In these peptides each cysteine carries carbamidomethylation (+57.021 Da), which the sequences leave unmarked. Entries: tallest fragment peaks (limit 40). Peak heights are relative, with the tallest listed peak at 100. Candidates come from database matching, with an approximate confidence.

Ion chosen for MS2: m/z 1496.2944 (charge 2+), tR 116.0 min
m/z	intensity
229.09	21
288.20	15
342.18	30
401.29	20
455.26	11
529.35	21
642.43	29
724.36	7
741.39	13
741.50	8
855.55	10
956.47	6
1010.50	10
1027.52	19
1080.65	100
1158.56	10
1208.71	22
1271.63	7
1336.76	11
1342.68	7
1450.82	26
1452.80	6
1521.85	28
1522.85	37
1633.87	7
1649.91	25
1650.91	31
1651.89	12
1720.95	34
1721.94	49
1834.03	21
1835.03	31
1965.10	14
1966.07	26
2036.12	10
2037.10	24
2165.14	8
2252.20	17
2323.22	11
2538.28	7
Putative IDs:
* NNILSQASQAMLAQANQQPQNVLQLLR (almost certain, 99%)
Modified residues: none
Molecular formula: C126H215N41O41S
Monoisotopic mass: 2990.5720 Da
Mass error: +0.8 ppm
Bond coverage: 20 of 26
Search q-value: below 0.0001
Organism: Bacillus subtilis
Stretches of unproven order: S5-A7, S8-Q9, P19-Q20, L26-R27
Peaks accounted for:
229.09	21	b2
288.20	15	y2
342.18	30	b3
401.29	20	y3
455.26	11	b4
529.35	21	y4
642.43	29	y5
724.36	7	b7-NH3
741.39	13	b7
741.50	8	y6
855.55	10	y7
956.47	6	b9
1010.50	10	unknown
1027.52	19	b10
1080.65	100	y9
1158.56	10	b11
1208.71	22	y10
1271.63	7	b12
1336.76	11	y11
1342.68	7	b13
1450.82	26	y12
1452.80	6	unknown
1521.85	28	y13
1522.85	37	y13 M+1
1633.87	7	unknown
1649.91	25	y14
1650.91	31	y14 M+1
1651.89	12	unknown
1720.95	34	y15
1721.94	49	y15 M+1
1834.03	21	y16
1835.03	31	y16 M+1
1965.10	14	unknown
1966.07	26	unknown
2036.12	10	y18
2037.10	24	unknown
2165.14	8	unknown
2252.20	17	unknown
2323.22	11	unknown
2538.28	7	unknown

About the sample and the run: Species listed for the study: Escherichia coli and Bacillus subtilis subsp. subtilis 6051-HGW. Sample conditions: strain: ATCC 6051; material: cells; medium: Bacillus minimal medium with glucose; treatment: glucose-2-13C labeling; dose: 0% 13C2 glucose (natural abundance). The proteins were cleaved with trypsin. Mass spectrometer Q Exactive Plus, fragmentation HCD.